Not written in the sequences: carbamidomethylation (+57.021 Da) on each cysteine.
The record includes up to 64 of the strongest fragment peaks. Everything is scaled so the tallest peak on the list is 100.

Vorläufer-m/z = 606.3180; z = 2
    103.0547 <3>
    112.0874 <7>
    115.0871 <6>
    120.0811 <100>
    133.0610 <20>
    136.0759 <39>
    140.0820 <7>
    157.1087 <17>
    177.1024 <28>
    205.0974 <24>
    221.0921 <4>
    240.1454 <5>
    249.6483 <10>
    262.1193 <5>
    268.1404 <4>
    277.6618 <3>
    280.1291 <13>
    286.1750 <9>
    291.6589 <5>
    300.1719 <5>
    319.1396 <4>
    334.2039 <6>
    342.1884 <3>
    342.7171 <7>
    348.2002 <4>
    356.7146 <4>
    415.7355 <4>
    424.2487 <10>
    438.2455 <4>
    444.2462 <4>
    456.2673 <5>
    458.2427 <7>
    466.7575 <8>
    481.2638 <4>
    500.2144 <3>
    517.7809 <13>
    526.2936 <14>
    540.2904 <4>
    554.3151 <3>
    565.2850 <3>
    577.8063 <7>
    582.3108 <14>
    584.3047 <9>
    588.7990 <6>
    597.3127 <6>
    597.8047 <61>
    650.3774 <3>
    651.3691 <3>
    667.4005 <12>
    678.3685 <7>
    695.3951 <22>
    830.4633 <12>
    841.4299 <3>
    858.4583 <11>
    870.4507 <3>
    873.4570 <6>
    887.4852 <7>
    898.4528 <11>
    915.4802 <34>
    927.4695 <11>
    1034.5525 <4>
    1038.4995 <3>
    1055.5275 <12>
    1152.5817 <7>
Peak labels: y2 (133.0610); y3 (280.1291); y5 (500.2144); y8 (870.4507); y9 (927.4695); y10 (1055.5275); b3 (342.1884); b5^2 (300.1719); b6^2 (356.7146); b7^2 (438.2455); b8^2 (466.7575); b9^2 (540.2904); y3-18 (262.1193); y4-18 (319.1396); y10-17 (1038.4995); b2-17 (268.1404); b4-17 (481.2638); b5-17 (582.3108); b5-17^2 (291.6589); b6-17 (695.3951); b6-17^2 (348.2002); b7-17 (858.4583); b8-17 (915.4802); b8-17^2 (458.2427); precursor-18^2 (597.3127); precursor-17^2 (597.8047); int GF-28 (177.1024); int GF (205.0974); int YG (221.0921); immonium R-17 (112.0874); immonium F (120.0811); immonium Y (136.0759)
Assignment: RQGRTLYGFGG
Estimated confidence: almost certain
Modifications: none
Formula: C53H82N18O15
Calculated monoisotopic mass: 1210.6207 Da
Share of listed intensity explained: 68%
Backbone bonds with an ion: 8 of 10
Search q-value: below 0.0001
Measured neutral mass: 1210.621 Da

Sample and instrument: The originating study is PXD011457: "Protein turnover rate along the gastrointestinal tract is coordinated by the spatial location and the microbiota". The specimen is from Mus musculus. The sample: fraction: SAX fraction pH 11. Digestion of the proteins employed trypsin. Frag. method: HCD.